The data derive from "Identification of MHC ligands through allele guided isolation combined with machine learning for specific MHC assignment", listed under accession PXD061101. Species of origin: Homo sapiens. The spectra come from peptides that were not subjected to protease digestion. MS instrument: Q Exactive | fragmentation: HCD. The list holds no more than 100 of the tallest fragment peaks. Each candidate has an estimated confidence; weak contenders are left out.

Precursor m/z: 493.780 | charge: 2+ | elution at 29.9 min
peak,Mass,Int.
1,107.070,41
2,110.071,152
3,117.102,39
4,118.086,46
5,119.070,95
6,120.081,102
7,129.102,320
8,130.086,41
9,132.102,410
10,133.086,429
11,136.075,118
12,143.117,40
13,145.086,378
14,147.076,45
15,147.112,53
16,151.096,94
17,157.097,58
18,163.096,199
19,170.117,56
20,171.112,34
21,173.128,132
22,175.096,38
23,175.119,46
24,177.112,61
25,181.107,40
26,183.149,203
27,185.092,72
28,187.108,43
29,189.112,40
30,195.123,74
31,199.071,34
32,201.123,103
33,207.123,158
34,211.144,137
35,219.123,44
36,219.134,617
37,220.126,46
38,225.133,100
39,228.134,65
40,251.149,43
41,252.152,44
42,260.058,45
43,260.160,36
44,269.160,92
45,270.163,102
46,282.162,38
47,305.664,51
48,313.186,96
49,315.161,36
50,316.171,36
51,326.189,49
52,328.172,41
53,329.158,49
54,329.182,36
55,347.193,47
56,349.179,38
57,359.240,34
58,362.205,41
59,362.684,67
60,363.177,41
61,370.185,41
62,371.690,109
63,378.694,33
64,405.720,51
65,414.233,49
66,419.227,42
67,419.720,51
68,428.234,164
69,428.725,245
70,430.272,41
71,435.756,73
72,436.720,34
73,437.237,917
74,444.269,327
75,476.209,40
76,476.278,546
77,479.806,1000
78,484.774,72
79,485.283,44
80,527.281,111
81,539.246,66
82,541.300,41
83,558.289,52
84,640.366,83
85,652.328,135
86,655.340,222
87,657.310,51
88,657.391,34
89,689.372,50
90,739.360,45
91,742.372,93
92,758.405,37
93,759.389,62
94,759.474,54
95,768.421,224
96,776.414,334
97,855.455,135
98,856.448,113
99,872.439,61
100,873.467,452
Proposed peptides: {"LPSKDVQSL": "near certain, 99%"}
Mods: none
Calculated mass: 985.5444 Da
Bonds covered: 6 of 8
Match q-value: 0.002
Protein match: Sorting nexin-25 (SNX25, Q9H3E2)
Position in protein: 116-124
Taxon: Homo sapiens
Fragment ions: {"y1": 132.102, "y2": 219.134, "y3": 347.193, "y7": 776.414, "y8": 873.467, "y8²⁺": 437.237, "b2": 211.144, "b5": 541.300, "b6": 640.366, "b7": 768.421, "b8": 855.455, "b8²⁺": 428.234, "y2-H2O": 201.123, "y3-H2O": 329.182, "y7-H2O": 758.405, "y7-NH3": 759.389, "y8-NH3": 856.448, "y8-NH3²⁺": 428.725, "b8-H2O²⁺": 419.227, "b8-NH3²⁺": 419.720, "a2": 183.149, "parent-H2O²⁺": 484.774, "internal-PSK": 313.186, "internal-PSKDV": 527.281, "internal-PSKDVQ": 655.340}